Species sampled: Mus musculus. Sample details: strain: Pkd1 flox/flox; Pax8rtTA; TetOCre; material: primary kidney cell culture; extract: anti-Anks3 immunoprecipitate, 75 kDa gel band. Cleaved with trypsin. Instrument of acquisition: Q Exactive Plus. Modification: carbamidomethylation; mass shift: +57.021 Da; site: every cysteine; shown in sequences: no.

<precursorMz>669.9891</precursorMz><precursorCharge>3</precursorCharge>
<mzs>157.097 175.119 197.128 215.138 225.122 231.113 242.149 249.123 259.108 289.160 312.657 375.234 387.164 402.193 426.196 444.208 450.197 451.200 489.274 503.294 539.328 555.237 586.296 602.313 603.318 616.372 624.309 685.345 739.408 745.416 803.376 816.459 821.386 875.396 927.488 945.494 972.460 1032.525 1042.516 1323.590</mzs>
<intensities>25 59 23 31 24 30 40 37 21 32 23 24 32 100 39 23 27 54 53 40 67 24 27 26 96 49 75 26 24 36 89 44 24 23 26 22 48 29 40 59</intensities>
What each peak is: y1 at 175.119 | a2 at 249.123 | b2-H2O at 259.108 | y3 at 375.234 | b3-H2O at 387.164 | internal ADKE at 444.208 | y4 at 503.294 | y5 at 616.372 | y6 at 745.416 | y7 at 816.459 | y8-H2O at 927.488 | y8 at 945.494 | y9 at 1032.525
Proposed sequence: EFQADKEQSEAELQTVR (confidence 0.99)
PTMs: none
Elemental formula: C84H134N24O33
Mass error: -4.5 ppm
Matched intensity: 28%
Backbone bonds with an ion: 8 of 16
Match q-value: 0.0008
Protein match: Calcium-binding and coiled-coil domain-containing protein 1 (Calcoco1, Q8CGU1)
Species: Mus musculus
Measured neutral mass: 2006.945 Da